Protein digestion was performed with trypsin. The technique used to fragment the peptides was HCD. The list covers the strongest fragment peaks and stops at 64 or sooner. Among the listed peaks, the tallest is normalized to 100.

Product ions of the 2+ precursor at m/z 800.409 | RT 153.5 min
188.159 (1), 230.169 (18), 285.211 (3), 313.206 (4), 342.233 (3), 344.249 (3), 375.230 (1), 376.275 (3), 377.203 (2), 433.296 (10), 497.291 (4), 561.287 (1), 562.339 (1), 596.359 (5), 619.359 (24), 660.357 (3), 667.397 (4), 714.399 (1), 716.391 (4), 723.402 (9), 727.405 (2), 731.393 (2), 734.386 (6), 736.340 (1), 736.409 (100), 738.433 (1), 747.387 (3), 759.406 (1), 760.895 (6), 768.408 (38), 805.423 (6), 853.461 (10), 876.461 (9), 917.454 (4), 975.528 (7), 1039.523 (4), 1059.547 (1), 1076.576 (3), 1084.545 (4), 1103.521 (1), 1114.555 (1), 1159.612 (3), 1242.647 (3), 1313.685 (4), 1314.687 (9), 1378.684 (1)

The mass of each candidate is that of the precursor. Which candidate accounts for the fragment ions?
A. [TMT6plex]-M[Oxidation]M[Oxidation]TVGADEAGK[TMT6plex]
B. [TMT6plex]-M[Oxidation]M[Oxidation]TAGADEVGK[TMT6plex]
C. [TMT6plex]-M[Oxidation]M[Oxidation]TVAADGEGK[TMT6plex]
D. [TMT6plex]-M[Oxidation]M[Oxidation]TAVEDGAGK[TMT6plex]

C, i.e. [TMT6plex]-M[Oxidation]M[Oxidation]TVAADGEGK[TMT6plex]. Matched b and y ions stand at 6 for A, 5 for B, 10 for C and 6 for D.

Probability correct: 99%
Explained peaks:
whole tag	230.169
y1	376.275
b1	377.203
y2	433.296
b3-CH4SO	561.287
y3	562.339
y4	619.359
b4-CH4SO	660.357
b5-CH4SO	731.393
y5	734.386
parent-CH4SO 2+	768.408
y6	805.423
y7	876.461
b7-CH4SO	917.454
y8	975.528
y9-NH3	1059.547
y9	1076.576
b9-CH4SO	1103.521
y10-CH4SO	1159.612